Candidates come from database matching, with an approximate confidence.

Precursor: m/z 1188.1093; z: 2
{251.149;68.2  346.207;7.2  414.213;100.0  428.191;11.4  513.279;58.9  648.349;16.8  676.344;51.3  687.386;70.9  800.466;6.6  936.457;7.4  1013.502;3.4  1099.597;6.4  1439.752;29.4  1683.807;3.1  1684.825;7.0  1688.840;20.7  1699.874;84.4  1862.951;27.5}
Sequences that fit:
1. LHYVYPYPNVDDVIPLMAAGK (prob. 90%)
Chemical formula: C112H167N25O30S
Theoretical neutral mass: 2374.2031 Da
Share of listed intensity explained: 95%
Protein: Ribosomal protein uS12 methylthiotransferase RimO (rimO, Q88NL0)
Residues: 236-256
Organism: Pseudomonas putida
Precursor neutral mass: 2374.204 Da
Order taken from the database: L1-H2, P6-Y7, P8-V13, P15-M17, A18-K21
Marked peaks:
mz,ion
251.149,b2
346.207,y4
414.213,b3
513.279,b4
648.349,a5
676.344,b5
687.386,y7
800.466,y8
936.457,b7
1439.752,y14
1688.840,b14
1699.874,y16
1862.951,y17

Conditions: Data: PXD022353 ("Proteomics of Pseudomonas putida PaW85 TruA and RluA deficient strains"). Sample species: Pseudomonas putida KT2440. Experimental condition: strain: PaW85 (KT2440 isogenic); material: whole cells; genotype: truA deletion; medium: M9 glucose + casamino acids; time: mid-log phase. Cleaved with trypsin. Instrument | LTQ Orbitrap XL.